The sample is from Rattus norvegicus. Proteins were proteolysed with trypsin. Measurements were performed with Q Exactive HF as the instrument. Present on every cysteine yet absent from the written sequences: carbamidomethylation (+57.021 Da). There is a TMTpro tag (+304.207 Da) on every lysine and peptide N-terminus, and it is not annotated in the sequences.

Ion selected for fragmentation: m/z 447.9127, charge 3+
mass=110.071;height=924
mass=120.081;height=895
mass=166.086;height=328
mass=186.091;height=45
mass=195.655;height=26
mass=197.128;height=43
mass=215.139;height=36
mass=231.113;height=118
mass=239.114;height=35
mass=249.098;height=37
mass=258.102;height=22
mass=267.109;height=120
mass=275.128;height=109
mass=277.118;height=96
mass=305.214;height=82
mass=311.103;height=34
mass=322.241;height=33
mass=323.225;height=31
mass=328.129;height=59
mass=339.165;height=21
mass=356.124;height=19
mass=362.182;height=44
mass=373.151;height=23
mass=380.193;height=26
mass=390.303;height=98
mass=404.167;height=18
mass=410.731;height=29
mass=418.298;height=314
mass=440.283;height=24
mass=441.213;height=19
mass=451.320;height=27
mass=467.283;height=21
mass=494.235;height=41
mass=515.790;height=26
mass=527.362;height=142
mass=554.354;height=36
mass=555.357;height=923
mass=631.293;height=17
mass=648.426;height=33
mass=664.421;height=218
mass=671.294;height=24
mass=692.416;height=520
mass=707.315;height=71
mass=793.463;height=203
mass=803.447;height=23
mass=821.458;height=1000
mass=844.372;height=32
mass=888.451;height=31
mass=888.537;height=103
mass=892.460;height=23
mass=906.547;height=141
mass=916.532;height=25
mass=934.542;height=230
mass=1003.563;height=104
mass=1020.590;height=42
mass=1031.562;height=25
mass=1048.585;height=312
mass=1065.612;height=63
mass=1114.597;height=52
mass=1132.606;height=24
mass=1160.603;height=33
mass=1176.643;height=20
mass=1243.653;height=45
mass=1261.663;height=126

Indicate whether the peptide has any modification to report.
No reportable modification.

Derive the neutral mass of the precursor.
Evaluating 3 × (m/z − 1.00728) gives 1340.716 Da.

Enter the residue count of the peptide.
Number of residues: 8.

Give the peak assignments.
110.071	H immonium
120.081	F immonium
166.086	y1
239.114	internal-HE-CO
249.098	internal-HE-H2O
267.109	internal-HE
277.118	y2-NH3
305.214	whole tag
362.182	internal-HEL-H2O
380.193	internal-HEL
390.303	a1
404.167	internal-HHE
418.298	b1
494.235	internal-HELN
515.790	b6-H2O(2+)
527.362	a2
555.357	b2
664.421	a3
692.416	b3
793.463	a4
803.447	b4-H2O
821.458	b4
906.547	a5
916.532	b5-H2O
934.542	b5
1020.590	a6
1031.562	b6-NH3
1048.585	b6
1176.643	b7

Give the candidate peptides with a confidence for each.
IHHELNQF
Estimated confidence: 0.99

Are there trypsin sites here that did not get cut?
Count: 0.

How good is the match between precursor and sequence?
Calculated m/z: 447.9127; error: +0.1 ppm.